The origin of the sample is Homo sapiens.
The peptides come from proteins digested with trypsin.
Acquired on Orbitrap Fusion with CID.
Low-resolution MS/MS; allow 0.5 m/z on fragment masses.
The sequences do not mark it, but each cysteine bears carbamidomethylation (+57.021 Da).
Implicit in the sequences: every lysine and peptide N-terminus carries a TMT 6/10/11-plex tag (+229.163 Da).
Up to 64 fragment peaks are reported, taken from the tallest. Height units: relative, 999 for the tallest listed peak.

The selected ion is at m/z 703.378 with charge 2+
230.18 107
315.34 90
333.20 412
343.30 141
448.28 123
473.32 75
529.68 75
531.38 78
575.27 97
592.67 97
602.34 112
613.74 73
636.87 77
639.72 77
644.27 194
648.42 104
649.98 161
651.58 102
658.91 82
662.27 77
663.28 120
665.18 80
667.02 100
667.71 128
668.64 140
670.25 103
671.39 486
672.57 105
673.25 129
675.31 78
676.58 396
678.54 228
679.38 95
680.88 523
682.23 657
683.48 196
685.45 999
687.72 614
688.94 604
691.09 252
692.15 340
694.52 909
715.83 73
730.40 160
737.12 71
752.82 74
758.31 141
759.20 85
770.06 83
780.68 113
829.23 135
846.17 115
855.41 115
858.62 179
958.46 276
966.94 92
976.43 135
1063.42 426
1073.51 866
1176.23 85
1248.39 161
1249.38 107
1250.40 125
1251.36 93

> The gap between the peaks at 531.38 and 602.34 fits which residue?
The spacing of 70.96 matches alanine (A), whose residue mass is 71.04.

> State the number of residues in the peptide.
11 residues in total.

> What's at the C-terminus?
Arginine, written R.

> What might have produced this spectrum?
ISTAQVEDTGR [99%]

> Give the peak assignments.
694.52 → precursor-H2O 2+
1073.51 → b8
1063.42 → y10
333.20 → y3
958.46 → b7
730.40 → b5
343.30 → b1
976.43 → y9
448.28 → y4
602.34 → b4
531.38 → b3

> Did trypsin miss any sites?
No missed cleavages.

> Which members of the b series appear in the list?
b1, b3, b4, b5, b7 and b8.